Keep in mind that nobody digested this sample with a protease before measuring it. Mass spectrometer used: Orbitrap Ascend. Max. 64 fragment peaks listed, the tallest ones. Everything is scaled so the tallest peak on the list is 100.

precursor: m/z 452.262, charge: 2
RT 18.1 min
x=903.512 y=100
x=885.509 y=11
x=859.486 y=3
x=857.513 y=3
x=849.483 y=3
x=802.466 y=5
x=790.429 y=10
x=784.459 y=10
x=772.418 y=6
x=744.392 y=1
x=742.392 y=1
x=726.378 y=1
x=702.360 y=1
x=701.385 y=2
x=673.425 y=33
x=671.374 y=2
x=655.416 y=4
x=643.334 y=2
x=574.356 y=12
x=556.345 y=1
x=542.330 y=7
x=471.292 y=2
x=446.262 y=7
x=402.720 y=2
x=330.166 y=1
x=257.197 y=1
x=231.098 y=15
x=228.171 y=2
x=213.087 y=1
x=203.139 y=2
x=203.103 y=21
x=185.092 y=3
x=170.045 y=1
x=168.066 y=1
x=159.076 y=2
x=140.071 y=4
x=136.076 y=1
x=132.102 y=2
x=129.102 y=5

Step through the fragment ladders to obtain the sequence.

The precursor is at m/z 452.262, its charge is 2+, and its neutral mass is 902.509 Da.

y series, C-terminal end first, starting from the mass of water plus a proton (19.018):
y1 132.102: +113.084 = L/I
y2 203.139: +71.037 = A
y4 446.262: +243.123 = perhaps D + K, or R + S (order unknown)
y5 574.356: +128.094 = K
y6 673.425: +99.069 = V
y7 802.466: +129.041 = E
Last y -> MH+ (whole peptide): 101.05 = T

b series, N-terminal residue first, counted from a proton (1.007):
b2 231.098: +230.091 = perhaps E + T, or M + V (order unknown)
b3 330.166: +99.068 = V
b? 701.385: +371.219 = a gap (residues unknown)
b? 772.418: +71.033 = A
From: last b ion; to: whole peptide (MH+ - H2O); difference: 113.09 = L/I

The steps fix TEVK[243.123]AL, where a mass stands for residues that they leave open. I and L are not distinguished.

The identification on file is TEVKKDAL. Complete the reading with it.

243.123: KD, 243.122 by calculation
Whole peptide: calculated 902.507 Da, measured 902.509.

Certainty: almost certain
Fragment matches:
y1	132.10
y2	203.14
y4	446.26
y5	574.36
y6	673.43
y7	802.47
b2	231.10
b3	330.17
b6	701.39
b7	772.42
y5-H2O	556.35
y6-H2O	655.42
y7-H2O	784.46
b2-H2O	213.09
a2	203.10
precursor	903.51
internal-VK	228.17
internal-KK	257.20
internal-VKKD	471.29